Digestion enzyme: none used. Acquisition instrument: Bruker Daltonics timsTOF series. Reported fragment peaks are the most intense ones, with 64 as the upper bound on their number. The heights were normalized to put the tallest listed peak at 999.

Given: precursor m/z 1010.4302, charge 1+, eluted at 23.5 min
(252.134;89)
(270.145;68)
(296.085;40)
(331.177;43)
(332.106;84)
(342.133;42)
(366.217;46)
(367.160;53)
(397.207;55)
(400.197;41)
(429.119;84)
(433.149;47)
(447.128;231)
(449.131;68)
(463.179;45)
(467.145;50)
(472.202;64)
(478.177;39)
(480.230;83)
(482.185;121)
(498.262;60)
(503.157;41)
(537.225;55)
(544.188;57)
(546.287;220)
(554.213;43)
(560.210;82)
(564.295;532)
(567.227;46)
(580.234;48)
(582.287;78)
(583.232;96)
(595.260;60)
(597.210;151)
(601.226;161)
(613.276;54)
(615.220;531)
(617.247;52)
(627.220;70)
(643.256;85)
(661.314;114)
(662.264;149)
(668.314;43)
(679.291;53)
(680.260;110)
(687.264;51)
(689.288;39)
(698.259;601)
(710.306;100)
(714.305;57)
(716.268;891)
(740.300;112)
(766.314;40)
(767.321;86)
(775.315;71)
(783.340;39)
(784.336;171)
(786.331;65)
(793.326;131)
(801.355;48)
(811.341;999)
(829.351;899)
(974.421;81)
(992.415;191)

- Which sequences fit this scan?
  DTDDPATLY (prob. 0.99)

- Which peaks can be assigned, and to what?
  252.134 (int PAT-H2O) | 270.145 (int PAT) | 332.106 (b3) | 429.119 (b4-H2O) | 447.128 (b4) | 544.188 (b5) | 546.287 (y5-H2O) | 564.295 (y5) | 597.210 (b6-H2O) | 615.220 (b6) | 661.314 (y6-H2O) | 698.259 (b7-H2O) | 716.268 (b7) | 801.355 (a8) | 811.341 (b8-H2O) | 829.351 (b8) | 992.415 (precursor-H2O)

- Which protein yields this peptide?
  Tumor necrosis factor receptor superfamily member 1A (TNFRSF1A, P19438), residues 352 to 360.